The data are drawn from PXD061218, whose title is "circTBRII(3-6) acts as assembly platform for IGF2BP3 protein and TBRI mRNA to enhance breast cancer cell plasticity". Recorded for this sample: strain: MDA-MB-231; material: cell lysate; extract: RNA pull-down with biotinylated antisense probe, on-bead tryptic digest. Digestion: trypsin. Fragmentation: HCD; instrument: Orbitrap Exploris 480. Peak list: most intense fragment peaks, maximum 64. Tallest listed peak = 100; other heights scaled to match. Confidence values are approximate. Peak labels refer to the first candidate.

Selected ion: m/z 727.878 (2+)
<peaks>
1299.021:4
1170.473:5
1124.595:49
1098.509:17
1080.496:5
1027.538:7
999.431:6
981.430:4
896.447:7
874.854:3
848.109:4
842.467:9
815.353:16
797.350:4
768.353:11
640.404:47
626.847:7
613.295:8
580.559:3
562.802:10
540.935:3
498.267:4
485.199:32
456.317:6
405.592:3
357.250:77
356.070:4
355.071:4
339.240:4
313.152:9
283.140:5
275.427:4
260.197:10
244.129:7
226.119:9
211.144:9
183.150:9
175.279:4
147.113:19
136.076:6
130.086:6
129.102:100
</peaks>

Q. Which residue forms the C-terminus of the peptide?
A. That is lysine (K).

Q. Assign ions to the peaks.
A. y1 147.113, y2 260.197, y3 357.250, y4 456.317, y6 640.404, y8 842.467, y10 1027.538, y11 1124.595, y11++ 562.802, y12++ 626.847, b6 613.295, b8 815.353, b10 999.431, b11 1098.509, y1-H2O 129.102, y1-NH3 130.086, y3-H2O 339.240, b3-H2O 313.152, b8-H2O 797.350, b10-H2O 981.430, b11-H2O 1080.496, internal-PL-CO 183.150, internal-PL 211.144, internal-DK 244.129, internal-PNA 283.140, internal-PNASD 485.199

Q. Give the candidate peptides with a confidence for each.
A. SDKPNASDPSVPLK
Posterior probability: 99%
Close rivals: none found

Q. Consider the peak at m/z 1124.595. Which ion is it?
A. What appears at m/z 1124.595 is y11, namely the last 11 residues (PNASDPSVPLK), charge 1+.